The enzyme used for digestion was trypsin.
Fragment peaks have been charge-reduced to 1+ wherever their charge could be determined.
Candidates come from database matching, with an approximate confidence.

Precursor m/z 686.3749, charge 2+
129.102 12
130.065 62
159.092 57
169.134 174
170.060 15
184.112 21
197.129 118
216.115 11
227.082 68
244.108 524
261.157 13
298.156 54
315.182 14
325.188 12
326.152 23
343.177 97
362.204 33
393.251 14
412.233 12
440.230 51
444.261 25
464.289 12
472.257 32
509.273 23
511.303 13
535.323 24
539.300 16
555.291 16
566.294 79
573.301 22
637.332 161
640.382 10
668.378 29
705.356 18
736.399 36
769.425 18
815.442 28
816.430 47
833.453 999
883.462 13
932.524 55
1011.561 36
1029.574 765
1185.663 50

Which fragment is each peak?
[(833.45, "y8"), (1029.57, "y10"), (244.11, "b2"), (169.13, "int VP-CO"), (637.33, "y6"), (197.13, "int VP"), (343.18, "b3"), (566.29, "y5"), (159.09, "W immonium"), (932.52, "y9"), (440.23, "b4"), (1185.66, "y12"), (816.43, "y8-NH3"), (736.40, "y7"), (1011.56, "y10-H2O"), (362.20, "y3"), (472.26, "int PVAGF"), (815.44, "y8-H2O"), (509.27, "y4"), (573.30, "int PVAGFT"), (539.30, "b5"), (393.25, "int VPVP"), (315.18, "a3"), (511.30, "a5"), (261.16, "y2"), (412.23, "a4"), (129.10, "y1-H2O"), (464.29, "int PVPVA"), (325.19, "int PVAG"), (216.12, "a2")]

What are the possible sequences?
WGVPVPVAGFTNK [firm, 99%]

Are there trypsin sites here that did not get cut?
It has none.

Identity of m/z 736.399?
The ion observed at m/z 736.399 is y7. It represents the last 7 residues (VAGFTNK), charge 1+.

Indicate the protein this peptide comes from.
Methionine--tRNA ligase, cytoplasmic (LOC113507470, A0A7E5X122, Trichoplusia ni), residues 496 to 508.

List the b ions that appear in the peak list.
b2, b3, b4 and b5.